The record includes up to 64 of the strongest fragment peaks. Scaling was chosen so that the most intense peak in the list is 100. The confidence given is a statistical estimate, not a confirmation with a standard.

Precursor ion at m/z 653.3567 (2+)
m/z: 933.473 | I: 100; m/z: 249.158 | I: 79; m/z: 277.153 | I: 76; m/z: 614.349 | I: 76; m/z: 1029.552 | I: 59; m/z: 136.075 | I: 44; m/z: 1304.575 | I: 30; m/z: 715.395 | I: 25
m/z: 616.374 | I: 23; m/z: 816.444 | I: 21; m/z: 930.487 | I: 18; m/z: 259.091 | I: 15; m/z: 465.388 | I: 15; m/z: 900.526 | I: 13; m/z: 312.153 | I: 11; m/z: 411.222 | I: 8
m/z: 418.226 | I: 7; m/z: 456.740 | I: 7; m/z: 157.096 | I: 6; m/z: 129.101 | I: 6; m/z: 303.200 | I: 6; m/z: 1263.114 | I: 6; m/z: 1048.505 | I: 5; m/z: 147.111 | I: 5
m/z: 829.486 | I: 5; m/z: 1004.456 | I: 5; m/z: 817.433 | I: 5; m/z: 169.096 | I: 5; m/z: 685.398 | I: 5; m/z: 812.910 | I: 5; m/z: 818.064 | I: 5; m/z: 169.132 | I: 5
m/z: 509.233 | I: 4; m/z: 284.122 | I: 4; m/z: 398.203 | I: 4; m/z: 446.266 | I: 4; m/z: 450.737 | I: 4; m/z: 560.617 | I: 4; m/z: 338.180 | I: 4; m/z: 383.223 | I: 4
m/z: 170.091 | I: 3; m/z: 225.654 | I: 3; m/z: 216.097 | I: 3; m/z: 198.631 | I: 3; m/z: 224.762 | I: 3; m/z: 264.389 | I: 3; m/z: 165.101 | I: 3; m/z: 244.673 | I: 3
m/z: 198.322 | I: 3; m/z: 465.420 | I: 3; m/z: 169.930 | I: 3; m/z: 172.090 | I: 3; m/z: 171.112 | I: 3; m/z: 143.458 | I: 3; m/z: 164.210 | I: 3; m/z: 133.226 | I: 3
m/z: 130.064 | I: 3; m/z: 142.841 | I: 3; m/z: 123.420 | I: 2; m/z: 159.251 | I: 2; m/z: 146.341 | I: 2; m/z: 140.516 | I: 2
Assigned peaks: y1 at 147.111; y3 at 303.200; y4 at 418.226; y6 at 614.349; y7 at 715.395; y8 at 816.444; y9 at 930.487; y10 at 1029.552; b2 at 277.153; y1-H2O at 129.101; y9-H2O++ at 456.740; a2 at 249.158; int VG at 157.096; int NT at 216.097; int PVD at 312.153; int PVDV at 411.222; imm(Y) at 136.075
Potential peptides:
1. LYVNTTPVDVGK [0.99]
Monoisotopic mass: 1304.6976 Da | Error: +0.9 ppm | Intensity explained: 57% | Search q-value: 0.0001 | Precursor neutral mass: 1304.699 Da

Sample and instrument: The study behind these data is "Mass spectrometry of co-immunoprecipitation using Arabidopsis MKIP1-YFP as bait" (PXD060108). Sample species: Arabidopsis thaliana. Sample conditions: strain: Col-0; extract: anti-YFP co-immunoprecipitate. Peptides were produced with trypsin as the protease. Data acquired on Q Exactive. The software merged each recognised isotope cluster into one peak at charge 1.